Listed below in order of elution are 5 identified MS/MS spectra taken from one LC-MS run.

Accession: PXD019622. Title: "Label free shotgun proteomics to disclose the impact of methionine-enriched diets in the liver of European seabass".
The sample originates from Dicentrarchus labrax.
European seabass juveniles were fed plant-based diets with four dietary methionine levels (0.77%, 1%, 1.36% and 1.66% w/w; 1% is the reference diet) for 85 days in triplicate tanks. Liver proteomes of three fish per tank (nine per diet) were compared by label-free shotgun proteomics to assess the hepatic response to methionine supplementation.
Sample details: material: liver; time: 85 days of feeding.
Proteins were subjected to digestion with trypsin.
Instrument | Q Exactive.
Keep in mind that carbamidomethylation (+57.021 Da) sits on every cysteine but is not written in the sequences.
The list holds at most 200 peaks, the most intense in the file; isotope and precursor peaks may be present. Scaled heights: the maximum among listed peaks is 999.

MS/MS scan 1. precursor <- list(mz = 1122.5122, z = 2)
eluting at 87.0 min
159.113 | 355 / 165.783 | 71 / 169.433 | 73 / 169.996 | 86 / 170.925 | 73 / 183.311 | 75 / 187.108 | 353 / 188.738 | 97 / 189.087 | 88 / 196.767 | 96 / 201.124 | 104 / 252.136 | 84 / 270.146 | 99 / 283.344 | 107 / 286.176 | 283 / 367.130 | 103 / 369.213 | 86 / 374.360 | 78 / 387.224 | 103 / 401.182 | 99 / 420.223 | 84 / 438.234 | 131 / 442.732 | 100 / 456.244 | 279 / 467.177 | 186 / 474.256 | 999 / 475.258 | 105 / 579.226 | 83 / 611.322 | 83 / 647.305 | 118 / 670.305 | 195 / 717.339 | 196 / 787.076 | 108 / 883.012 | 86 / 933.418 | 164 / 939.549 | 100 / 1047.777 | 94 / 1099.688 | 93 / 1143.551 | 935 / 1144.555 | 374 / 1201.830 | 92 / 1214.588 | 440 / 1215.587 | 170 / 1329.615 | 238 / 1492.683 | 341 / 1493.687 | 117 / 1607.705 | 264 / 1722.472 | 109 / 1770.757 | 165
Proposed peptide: SVVTSYDYDAPLSEAGDPTEK
Confidence in the match: secure
Peak annotations: a2 at 159.113, b2 at 187.108, TS internal at 189.087, VT internal at 201.124, b3 at 286.176, b4-H2O at 369.213, b4 at 387.224, b5-H2O at 456.244, TSYD internal at 467.177, b5 at 474.256, b5 isotope at 475.258, y7 at 717.339, y9 at 933.418, y11 at 1143.551, y11 isotope at 1144.555, y12 at 1214.588, y12 isotope at 1215.587, y13 at 1329.615, y14 at 1492.683, y14 isotope at 1493.687, y15 at 1607.705, b17 at 1770.757

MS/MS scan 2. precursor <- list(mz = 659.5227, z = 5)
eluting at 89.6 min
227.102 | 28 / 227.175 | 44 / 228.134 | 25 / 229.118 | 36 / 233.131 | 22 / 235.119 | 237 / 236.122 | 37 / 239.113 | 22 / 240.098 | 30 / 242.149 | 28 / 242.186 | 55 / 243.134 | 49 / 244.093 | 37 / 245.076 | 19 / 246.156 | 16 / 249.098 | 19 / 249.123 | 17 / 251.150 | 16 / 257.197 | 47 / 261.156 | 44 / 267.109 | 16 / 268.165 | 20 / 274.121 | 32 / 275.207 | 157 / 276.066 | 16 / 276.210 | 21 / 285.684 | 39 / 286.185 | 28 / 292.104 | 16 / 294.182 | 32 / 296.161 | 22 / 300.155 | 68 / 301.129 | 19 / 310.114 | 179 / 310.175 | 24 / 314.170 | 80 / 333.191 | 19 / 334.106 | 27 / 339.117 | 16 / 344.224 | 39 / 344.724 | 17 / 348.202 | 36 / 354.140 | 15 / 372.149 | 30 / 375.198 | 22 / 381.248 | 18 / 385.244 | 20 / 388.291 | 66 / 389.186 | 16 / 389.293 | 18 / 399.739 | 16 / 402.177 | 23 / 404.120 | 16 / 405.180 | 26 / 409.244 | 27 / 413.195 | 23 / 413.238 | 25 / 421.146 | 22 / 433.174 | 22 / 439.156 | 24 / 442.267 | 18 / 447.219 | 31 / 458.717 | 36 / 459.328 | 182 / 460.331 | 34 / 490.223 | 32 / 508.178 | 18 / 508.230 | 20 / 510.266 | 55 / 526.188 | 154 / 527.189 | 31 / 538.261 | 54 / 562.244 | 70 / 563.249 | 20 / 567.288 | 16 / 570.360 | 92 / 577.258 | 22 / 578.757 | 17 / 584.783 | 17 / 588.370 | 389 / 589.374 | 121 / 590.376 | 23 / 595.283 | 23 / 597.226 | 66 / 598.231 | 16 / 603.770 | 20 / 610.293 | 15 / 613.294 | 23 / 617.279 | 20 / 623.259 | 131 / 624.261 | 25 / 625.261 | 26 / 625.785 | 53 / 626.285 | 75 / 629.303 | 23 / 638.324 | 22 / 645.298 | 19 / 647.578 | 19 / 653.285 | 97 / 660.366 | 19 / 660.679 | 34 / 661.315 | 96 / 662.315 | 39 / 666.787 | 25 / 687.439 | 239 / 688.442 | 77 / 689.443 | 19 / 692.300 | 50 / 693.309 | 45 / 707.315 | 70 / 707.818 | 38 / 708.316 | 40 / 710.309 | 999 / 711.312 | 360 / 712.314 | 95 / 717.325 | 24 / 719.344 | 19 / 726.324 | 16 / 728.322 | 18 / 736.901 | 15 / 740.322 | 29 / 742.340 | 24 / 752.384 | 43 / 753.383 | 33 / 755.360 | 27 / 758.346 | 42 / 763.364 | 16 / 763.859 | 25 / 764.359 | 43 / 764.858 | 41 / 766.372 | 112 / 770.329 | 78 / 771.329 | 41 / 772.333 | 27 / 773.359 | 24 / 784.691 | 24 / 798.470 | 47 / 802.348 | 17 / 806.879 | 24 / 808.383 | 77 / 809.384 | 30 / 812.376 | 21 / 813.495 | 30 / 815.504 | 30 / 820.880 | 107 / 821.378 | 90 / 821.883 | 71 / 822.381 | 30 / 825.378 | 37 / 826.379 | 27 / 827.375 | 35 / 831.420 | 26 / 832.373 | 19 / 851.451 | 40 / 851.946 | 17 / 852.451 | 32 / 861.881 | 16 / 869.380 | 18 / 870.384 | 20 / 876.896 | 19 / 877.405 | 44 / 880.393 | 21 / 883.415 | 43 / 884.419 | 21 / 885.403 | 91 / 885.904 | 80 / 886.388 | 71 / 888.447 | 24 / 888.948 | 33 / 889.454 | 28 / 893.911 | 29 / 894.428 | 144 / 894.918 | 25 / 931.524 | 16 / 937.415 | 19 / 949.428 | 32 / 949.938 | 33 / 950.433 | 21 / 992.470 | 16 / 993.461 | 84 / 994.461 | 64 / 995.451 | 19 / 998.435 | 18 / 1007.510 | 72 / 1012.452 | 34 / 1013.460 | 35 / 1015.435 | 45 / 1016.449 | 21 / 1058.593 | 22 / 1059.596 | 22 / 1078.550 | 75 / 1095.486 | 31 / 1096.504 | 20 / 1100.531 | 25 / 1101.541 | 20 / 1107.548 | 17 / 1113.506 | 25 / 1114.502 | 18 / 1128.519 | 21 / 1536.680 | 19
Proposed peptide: LASEHGDPHLCDFLETHYLNEQVEAIKK
Confidence in the match: probable
Peak annotations: y2-H2O at 257.197, y2 at 275.207, y2 isotope at 276.210, y5-H2O++ at 285.684, y5-H2O++ isotope at 286.185, EAI-H2O internal at 296.161, VEA internal at 300.155, HGD internal at 310.114, EAI internal at 314.170, y6++ at 344.224, y6++ isotope at 344.724, PHL internal at 348.202, SEH internal at 354.140, NEQ internal at 372.149, y3 at 388.291, y3 isotope at 389.293, y7-NH3++ at 399.739, THY internal at 402.177, VEAI internal at 413.238, EHGD internal at 439.156, EAIK internal at 442.267, y4 at 459.328, y4 isotope at 460.331, PHLC internal at 508.230, a5 at 510.266, b5 at 538.261, a6 at 567.288, y5-H2O at 570.360, y5 at 588.370, y5 isotope at 589.374, y5 2nd isotope at 590.376, b6 at 595.283, PHLCD internal at 623.259, PHLCD internal isotope at 624.261, b12++ at 666.787, y6 at 687.439, y6 isotope at 688.442, y6 2nd isotope at 689.443, b7-H2O at 692.300, b7-H2O isotope at 693.309, b7 at 710.309, b7 isotope at 711.312, b7 2nd isotope at 712.314, b13++ at 740.322, PHLCDF internal at 770.329, PHLCDF internal isotope at 771.329, PHLCDF internal 2nd isotope at 772.333, y7-NH3 at 798.470, y7 at 815.504, y14++ at 851.451, y14++ isotope at 851.946, y14++ 2nd isotope at 852.451

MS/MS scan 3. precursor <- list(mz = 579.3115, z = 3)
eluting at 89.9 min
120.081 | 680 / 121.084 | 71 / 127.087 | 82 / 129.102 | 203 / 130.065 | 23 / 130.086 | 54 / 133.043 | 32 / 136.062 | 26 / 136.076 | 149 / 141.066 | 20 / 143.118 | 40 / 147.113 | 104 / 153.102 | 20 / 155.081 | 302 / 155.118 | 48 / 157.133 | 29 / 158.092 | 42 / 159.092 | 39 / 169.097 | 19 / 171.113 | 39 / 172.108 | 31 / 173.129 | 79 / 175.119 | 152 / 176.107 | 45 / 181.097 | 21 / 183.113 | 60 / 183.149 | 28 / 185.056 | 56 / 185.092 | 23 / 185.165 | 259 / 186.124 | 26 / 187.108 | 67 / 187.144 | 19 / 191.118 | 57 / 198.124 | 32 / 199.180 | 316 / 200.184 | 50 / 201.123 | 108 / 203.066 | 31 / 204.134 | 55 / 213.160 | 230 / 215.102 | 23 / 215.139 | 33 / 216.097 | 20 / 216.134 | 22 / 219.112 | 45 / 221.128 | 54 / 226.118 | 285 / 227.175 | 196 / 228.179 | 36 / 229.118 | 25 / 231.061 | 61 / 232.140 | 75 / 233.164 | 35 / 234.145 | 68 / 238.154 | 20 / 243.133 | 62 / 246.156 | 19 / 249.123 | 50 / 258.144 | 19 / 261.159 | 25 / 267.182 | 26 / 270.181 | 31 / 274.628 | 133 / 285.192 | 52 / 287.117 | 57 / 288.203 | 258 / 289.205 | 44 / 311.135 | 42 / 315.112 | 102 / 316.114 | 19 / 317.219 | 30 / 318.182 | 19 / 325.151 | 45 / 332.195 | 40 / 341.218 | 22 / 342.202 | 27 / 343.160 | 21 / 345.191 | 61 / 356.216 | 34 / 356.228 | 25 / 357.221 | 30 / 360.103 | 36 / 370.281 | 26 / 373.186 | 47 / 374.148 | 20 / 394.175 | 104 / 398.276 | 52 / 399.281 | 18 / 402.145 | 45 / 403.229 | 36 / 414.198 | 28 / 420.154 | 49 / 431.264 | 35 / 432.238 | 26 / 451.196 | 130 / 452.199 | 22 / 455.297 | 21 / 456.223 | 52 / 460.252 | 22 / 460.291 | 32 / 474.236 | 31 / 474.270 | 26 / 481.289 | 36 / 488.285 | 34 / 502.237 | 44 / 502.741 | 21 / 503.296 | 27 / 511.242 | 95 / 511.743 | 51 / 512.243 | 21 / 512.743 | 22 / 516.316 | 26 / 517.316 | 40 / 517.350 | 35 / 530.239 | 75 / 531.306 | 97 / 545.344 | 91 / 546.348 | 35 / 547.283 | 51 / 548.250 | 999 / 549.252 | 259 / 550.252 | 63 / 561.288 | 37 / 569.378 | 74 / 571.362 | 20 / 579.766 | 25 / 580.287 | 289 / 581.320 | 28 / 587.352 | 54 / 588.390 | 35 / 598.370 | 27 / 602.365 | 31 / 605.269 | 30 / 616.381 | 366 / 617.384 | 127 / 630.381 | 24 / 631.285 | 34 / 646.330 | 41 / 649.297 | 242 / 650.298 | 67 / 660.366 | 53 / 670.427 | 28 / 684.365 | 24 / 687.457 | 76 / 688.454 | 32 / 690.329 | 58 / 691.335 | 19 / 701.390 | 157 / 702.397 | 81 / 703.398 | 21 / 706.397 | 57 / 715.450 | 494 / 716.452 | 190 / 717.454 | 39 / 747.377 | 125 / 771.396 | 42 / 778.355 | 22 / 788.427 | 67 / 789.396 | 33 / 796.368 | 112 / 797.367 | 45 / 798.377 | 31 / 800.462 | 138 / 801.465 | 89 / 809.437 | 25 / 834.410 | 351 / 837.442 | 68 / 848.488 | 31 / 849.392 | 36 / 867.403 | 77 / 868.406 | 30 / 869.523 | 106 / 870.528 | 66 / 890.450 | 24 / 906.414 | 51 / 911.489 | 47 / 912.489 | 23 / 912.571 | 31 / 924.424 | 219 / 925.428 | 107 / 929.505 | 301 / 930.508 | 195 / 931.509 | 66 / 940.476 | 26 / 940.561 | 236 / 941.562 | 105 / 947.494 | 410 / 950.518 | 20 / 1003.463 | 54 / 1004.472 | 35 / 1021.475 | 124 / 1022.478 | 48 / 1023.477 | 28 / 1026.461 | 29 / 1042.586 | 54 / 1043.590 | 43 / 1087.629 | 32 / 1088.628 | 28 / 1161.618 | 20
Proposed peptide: KGVLFAVPGAFTPGCSK
Confidence in the match: secure
Peak annotations: immonium F at 120.081, immonium F isotope at 121.084, PG-CO internal at 127.087, y1-H2O at 129.102, y1-NH3 at 130.086, immonium C(cam) at 133.043, AV-CO internal at 143.118, y1 at 147.113, PG internal at 155.081, b2-NH3 at 169.097, AV internal at 171.113, VL-CO internal at 185.165, b2 at 186.124, FA-CO internal at 191.118, VL internal at 213.160, y2-H2O at 216.134, FA internal at 219.112, FT-CO internal at 221.128, PGA internal at 226.118, LF-CO internal at 233.164, y2 at 234.145, FT internal at 249.123, LF internal at 261.159, b3-H2O at 267.182, GVL internal at 270.181, y5++ at 274.628, b3 at 285.192, PGC internal at 315.112, PGC internal isotope at 316.114, FAV internal at 318.182, y6++ at 325.151, LFA internal at 332.195, a4 at 370.281, PGAF internal at 373.186, y3 at 394.175, b4 at 398.276, b4 isotope at 399.281, PGCS internal at 402.145, VLFA internal at 431.264, y4 at 451.196, y4 isotope at 452.199, PGAFT internal at 474.236, y10-H2O++ at 502.237, y10-H2O++ isotope at 502.741, y10++ at 511.242, y10++ isotope at 511.743, y10++ 2nd isotope at 512.243, y10++ 3rd isotope at 512.743, a5 at 517.350, y5-H2O at 530.239, b5 at 545.344, b5 isotope at 546.348, y5 at 548.250, y5 isotope at 549.252, y5 2nd isotope at 550.252, a6 at 588.390, b6-H2O at 598.370, b6 at 616.381, b6 isotope at 617.384, y6-H2O at 631.285, y6 at 649.297, y6 isotope at 650.298, a7 at 687.457, a7 isotope at 688.454, b7 at 715.450, b7 isotope at 716.452, b7 2nd isotope at 717.454, y7-H2O at 778.355, y7 at 796.368, y7 isotope at 797.367, y7 2nd isotope at 798.377, y8-H2O at 849.392, y8 at 867.403, y8 isotope at 868.406, b9 at 869.523, b9 isotope at 870.528, y9-H2O at 906.414, a10 at 912.571, y9 at 924.424, y9 isotope at 925.428, b10 at 940.561, b10 isotope at 941.562, y10-H2O at 1003.463, y10-H2O isotope at 1004.472, y10 at 1021.475, y10 isotope at 1022.478, y10 2nd isotope at 1023.477, b11 at 1087.629, b11 isotope at 1088.628

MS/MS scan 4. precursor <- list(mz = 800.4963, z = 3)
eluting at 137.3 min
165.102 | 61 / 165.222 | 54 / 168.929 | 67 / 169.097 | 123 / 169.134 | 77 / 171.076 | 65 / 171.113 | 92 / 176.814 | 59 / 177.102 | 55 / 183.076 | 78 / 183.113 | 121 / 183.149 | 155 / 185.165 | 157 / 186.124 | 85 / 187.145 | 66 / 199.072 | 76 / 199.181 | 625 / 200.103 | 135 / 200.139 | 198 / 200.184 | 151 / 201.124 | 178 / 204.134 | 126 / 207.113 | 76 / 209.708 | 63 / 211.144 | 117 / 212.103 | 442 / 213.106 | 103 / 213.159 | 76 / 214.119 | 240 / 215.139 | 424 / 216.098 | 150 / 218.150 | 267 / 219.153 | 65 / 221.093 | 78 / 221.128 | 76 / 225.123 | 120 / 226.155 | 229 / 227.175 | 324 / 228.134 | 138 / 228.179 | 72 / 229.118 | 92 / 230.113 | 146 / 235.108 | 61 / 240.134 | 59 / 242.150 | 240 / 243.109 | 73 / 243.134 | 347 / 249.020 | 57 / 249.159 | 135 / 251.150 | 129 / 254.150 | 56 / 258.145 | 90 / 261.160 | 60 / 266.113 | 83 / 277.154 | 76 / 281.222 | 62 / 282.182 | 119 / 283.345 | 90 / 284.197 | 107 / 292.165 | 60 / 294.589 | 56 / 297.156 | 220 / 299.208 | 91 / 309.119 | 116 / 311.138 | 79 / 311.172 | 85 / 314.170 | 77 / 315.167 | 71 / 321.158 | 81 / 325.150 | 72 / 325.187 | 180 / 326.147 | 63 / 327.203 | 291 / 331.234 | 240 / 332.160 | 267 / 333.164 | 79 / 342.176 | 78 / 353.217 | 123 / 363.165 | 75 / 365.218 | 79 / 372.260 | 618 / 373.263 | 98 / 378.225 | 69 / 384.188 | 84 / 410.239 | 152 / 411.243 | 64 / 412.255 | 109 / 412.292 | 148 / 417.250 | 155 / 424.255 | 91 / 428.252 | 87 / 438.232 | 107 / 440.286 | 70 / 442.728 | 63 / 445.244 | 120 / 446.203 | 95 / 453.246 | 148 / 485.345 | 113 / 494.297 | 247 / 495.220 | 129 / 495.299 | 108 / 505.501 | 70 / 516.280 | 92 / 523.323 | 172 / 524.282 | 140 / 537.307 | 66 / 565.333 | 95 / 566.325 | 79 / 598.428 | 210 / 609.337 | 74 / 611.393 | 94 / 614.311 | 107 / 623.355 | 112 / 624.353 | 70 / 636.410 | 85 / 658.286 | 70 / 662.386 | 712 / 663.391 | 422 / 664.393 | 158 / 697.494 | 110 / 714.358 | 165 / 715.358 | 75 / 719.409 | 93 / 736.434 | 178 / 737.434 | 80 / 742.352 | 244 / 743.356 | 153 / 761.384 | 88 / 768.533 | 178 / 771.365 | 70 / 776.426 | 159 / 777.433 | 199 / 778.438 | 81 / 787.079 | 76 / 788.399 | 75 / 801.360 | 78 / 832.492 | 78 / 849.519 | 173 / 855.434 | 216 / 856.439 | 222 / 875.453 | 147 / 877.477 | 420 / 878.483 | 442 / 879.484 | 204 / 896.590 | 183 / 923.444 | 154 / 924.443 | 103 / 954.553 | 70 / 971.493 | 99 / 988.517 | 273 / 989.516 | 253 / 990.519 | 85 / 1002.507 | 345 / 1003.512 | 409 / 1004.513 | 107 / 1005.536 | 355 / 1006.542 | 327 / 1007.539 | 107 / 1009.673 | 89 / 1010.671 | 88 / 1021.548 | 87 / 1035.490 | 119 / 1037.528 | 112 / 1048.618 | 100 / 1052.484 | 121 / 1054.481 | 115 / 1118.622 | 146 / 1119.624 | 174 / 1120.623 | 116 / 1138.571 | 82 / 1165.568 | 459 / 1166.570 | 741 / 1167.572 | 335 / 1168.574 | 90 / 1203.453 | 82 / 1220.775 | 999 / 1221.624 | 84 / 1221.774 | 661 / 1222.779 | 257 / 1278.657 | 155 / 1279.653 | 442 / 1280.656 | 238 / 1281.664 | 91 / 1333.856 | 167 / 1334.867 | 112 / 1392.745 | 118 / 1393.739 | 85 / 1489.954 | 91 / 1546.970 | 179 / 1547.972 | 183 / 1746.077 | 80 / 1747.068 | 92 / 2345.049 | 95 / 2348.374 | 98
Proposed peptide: LLGGVTIAQGGVLPNIQAVLLPKK
Confidence in the match: secure
Peak annotations: a2 at 199.181, a2 isotope at 200.184, GGV internal at 214.119, b2 at 227.175, LGG internal at 228.134, b2 isotope at 228.179, GVT-H2O internal at 240.134, QGG internal at 243.109, GVT internal at 258.145, b3 at 284.197, GGVT internal at 315.167, LPN internal at 325.187, LGGV internal at 327.203, QGGV internal at 342.176, y3 at 372.260, y3 isotope at 373.263, IQAV internal at 412.255, a5 at 412.292, VLPN internal at 424.255, b5 at 440.286, PNIQ internal at 453.246, y4 at 485.345, b6-H2O at 523.323, PNIQA internal at 524.282, y5 at 598.428, PNIQAV internal at 623.355, PNIQAV internal isotope at 624.353, b7-H2O at 636.410, y6 at 697.494, y7 at 768.533, y8 at 896.590, y9 at 1009.673, y9 isotope at 1010.671, b12-H2O at 1048.618, y11 at 1220.775, y11 isotope at 1221.774, y11 2nd isotope at 1222.779, y12 at 1333.856, y12 isotope at 1334.867, y14 at 1489.954, y15 at 1546.970, y15 isotope at 1547.972, y17 at 1746.077, y17 isotope at 1747.068

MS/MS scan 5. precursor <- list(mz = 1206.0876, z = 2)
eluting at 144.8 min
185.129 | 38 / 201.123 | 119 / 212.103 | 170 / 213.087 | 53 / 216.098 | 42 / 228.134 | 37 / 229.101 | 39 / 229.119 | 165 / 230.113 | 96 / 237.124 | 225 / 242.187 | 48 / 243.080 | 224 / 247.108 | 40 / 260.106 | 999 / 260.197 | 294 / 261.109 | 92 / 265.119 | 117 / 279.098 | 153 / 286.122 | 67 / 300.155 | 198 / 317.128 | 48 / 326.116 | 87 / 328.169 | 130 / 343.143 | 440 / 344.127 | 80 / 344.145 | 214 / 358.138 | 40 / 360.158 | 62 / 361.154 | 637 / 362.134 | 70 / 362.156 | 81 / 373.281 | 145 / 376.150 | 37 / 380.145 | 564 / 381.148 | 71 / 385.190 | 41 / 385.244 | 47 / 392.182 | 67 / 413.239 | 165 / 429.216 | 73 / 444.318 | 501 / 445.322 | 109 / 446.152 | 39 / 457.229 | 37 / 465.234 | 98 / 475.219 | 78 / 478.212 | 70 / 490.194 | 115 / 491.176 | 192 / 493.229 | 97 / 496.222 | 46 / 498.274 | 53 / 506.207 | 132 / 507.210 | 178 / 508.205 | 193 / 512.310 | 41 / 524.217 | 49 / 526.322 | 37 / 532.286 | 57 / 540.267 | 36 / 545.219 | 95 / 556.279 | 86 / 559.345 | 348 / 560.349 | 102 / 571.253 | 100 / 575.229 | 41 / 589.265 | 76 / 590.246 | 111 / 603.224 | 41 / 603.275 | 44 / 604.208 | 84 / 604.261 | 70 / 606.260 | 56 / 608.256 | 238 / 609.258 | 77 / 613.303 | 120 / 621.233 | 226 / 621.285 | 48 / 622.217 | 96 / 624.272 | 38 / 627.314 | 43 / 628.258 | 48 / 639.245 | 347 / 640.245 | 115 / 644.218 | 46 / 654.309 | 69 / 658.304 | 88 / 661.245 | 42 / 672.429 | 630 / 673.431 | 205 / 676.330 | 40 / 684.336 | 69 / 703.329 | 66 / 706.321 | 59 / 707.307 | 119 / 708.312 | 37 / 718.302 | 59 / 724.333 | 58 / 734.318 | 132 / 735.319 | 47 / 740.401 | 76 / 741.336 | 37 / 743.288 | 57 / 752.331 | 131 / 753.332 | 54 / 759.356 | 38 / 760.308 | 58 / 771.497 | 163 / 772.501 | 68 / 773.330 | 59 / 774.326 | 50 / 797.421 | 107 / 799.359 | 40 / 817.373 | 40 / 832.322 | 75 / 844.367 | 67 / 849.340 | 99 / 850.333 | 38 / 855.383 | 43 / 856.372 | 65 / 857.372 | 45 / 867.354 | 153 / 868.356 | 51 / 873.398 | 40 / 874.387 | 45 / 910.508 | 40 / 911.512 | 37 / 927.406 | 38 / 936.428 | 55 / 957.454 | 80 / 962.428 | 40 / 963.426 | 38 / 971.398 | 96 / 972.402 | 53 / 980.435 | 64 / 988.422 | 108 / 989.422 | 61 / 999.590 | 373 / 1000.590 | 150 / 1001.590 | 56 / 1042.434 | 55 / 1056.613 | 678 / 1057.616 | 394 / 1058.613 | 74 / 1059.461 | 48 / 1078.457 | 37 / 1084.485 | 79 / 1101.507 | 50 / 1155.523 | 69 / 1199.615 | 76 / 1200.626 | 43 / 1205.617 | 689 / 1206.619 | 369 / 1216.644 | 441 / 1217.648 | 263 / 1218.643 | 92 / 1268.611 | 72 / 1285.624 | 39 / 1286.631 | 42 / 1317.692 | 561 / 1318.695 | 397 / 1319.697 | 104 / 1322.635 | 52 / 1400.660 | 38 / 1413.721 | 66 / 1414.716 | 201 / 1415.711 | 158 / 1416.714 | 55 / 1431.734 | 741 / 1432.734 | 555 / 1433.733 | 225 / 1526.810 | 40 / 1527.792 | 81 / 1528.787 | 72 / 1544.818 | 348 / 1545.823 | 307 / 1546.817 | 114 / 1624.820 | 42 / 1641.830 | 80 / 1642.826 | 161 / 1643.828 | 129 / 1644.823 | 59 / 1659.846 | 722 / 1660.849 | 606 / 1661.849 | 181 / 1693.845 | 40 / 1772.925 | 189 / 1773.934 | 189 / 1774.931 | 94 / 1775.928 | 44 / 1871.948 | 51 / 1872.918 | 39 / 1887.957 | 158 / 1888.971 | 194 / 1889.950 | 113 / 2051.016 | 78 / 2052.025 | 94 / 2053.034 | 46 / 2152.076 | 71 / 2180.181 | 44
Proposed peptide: MQTYDIDLNTCGPMVLDALIK
Confidence in the match: secure
Peak annotations: AL internal at 185.129, DI-CO internal at 201.123, QT-H2O internal at 212.103, NT internal at 216.098, LN internal at 228.134, PM internal at 229.101, DI internal at 229.119, QT internal at 230.113, TY-CO internal at 237.124, y2-H2O at 242.187, b2-NH3 at 243.080, TY-H2O internal at 247.108, b2 at 260.106, y2 at 260.197, b2 isotope at 261.109, TY internal at 265.119, YD internal at 279.098, GPM internal at 286.122, LDA internal at 300.155, PMV internal at 328.169, b3-H2O at 343.143, b3-NH3 at 344.127, DID internal at 344.145, b3 at 361.154, TYD-H2O internal at 362.134, b3 isotope at 362.156, y3 at 373.281, TYD internal at 380.145, TYD internal isotope at 381.148, GPMV internal at 385.190, YDI internal at 392.182, LDAL internal at 413.239, y4 at 444.318, y4 isotope at 445.322, CGPM internal at 446.152, DIDL internal at 457.229, TYDI internal at 493.229, a4 at 496.222, b4-H2O at 506.207, YDID internal at 507.210, QTYD internal at 508.205, b4 at 524.217, PMVLD internal at 556.279, y5 at 559.345, y5 isotope at 560.349, b5-H2O at 621.233, b5-NH3 at 622.217, PMVLDA internal at 627.314, b5 at 639.245, b5 isotope at 640.245, y6 at 672.429, y6 isotope at 673.431, a6 at 724.333, b6-H2O at 734.318, b6-H2O isotope at 735.319, b6 at 752.331, b6 isotope at 753.332, y7 at 771.497, y7 isotope at 772.501, b7-H2O at 849.340, b7-NH3 at 850.333, b7 at 867.354, b7 isotope at 868.356, b8-H2O at 962.428, b8-H2O isotope at 963.426, b8 at 980.435, y9 at 999.590, y9 isotope at 1000.590, y9 2nd isotope at 1001.590, y10 at 1056.613, y10 isotope at 1057.616, y10 2nd isotope at 1058.613, y11-NH3 at 1199.615, y11-NH3 isotope at 1200.626, y11 at 1216.644, y11 isotope at 1217.648, y11 2nd isotope at 1218.643, y12 at 1317.692, y12 isotope at 1318.695, y12 2nd isotope at 1319.697, y13-H2O at 1413.721, y13-NH3 at 1414.716, y13-NH3 isotope at 1415.711, y13-NH3 2nd isotope at 1416.714, y13 at 1431.734, y13 isotope at 1432.734, y13 2nd isotope at 1433.733, y14-H2O at 1526.810, y14-NH3 at 1527.792, y14-NH3 isotope at 1528.787, y14 at 1544.818, y14 isotope at 1545.823, y14 2nd isotope at 1546.817, y15-H2O at 1641.830, y15-NH3 at 1642.826, y15-NH3 isotope at 1643.828, y15-NH3 2nd isotope at 1644.823, y15 at 1659.846, y15 isotope at 1660.849, y15 2nd isotope at 1661.849, y16 at 1772.925, y16 isotope at 1773.934, y16 2nd isotope at 1774.931, y16 3rd isotope at 1775.928, y17 at 1887.957, y17 isotope at 1888.971, y18 at 2051.016, y18 isotope at 2052.025, y18 2nd isotope at 2053.034, y19 at 2152.076